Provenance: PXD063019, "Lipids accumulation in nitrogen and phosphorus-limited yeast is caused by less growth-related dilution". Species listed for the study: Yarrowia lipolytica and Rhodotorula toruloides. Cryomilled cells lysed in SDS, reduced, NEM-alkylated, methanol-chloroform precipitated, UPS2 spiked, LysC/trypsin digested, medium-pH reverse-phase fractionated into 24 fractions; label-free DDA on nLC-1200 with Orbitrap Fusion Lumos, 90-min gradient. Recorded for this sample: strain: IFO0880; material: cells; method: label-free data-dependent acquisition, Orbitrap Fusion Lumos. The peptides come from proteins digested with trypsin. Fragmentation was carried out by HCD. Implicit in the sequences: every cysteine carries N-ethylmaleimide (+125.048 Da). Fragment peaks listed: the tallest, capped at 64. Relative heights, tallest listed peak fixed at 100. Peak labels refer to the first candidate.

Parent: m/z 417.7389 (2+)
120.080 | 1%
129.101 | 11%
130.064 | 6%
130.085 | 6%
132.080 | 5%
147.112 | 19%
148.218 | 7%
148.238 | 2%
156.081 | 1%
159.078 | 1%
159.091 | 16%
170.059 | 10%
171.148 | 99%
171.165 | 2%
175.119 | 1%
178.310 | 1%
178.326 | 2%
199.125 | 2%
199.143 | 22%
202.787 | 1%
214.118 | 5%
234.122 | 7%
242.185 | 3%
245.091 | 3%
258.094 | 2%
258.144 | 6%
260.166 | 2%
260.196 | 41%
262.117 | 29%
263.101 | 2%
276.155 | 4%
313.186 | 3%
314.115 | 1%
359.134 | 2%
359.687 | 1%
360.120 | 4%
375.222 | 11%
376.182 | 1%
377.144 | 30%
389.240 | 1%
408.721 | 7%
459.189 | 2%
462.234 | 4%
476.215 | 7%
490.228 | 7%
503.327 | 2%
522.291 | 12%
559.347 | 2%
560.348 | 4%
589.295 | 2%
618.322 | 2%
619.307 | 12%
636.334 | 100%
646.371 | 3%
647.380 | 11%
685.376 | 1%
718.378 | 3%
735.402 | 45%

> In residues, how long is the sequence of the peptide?
It contains 7 residues.

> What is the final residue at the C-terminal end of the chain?
K (lysine).

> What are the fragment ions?
147.112 = y1; 260.196 = y2; 375.222 = y3; 522.291 = y4; 636.334 = y5; 735.402 = y6; 199.143 = b2; 313.186 = b3; 129.101 = y1-H2O; 130.085 = y1-NH3; 242.185 = y2-H2O; 618.322 = y5-H2O; 619.307 = y5-NH3; 718.378 = y6-NH3; 359.687 = y6-NH3^2+; 171.148 = a2; 214.118 = int VN; 234.122 = int NF-CO; 262.117 = int NF; 263.101 = int FD; 377.144 = int NFD; 476.215 = int VNFD; 490.228 = int NFDI; 120.080 = imm(F)

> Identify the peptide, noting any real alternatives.
VVNFDIK
Match probability: 99%